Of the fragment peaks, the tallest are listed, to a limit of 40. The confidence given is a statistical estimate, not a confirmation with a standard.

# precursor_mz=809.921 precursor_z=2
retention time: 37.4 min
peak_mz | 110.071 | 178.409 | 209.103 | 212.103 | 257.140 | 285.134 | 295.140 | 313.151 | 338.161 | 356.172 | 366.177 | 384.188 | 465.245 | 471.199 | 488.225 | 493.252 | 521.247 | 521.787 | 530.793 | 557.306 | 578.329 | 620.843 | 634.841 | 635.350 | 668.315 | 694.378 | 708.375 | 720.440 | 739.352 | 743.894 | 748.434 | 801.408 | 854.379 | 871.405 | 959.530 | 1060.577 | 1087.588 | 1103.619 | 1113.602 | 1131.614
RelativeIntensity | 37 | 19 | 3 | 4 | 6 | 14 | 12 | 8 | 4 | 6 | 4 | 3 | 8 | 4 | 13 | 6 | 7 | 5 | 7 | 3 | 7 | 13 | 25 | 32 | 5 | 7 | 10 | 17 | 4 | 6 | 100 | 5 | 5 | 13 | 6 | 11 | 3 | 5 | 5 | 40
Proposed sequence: [TMTpro]-C[Carbamidomethyl]LGIPNTAHFAN 99%
Elemental formula: C65[13C]7H112N18[15N]2O20S; Explained intensity: 85%; Protein: Splicing factor 3A subunit 3 (SF3A3, Q12874); Taxon: Homo sapiens; Observed mass: 1617.827 Da; Cleavage: one end was not made by the enzyme
Annotated peaks: [(110.071, "imm(H)"), (209.103, "int(AH)"), (212.103, "int(PN)"), (257.140, "int(HF-CO)"), (285.134, "int(HF)"), (295.140, "int(PNT-H2O)"), (313.151, "int(PNT)"), (356.172, "int(AHF)"), (384.188, "int(PNTA)"), (465.245, "b1"), (471.199, "y4-NH3"), (488.225, "y4"), (521.247, "int(PNTAH)"), (578.329, "b2"), (634.841, "b9^2"), (635.350, "b3"), (668.315, "int(PNTAHF)"), (708.375, "b10^2"), (720.440, "a4"), (743.894, "b11^2"), (748.434, "b4"), (801.408, "parent-NH3^2"), (854.379, "y8-NH3"), (871.405, "y8"), (959.530, "b6"), (1060.577, "b7"), (1103.619, "a8"), (1113.602, "b8-H2O"), (1131.614, "b8")]

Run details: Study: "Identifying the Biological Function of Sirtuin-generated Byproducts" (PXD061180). The sample originates from Homo sapiens. Sample details: strain: HCT116; material: cell lysate; extract: soluble fraction after 48-58 °C heat gradient; multiplexed treatments: water control, O-acetyl-ADP-ribose, ADP-ribose, nicotinamide, NAD, AMP (1 mM each). Cleavage enzyme: trypsin. Measured on Orbitrap Fusion Lumos (HCD).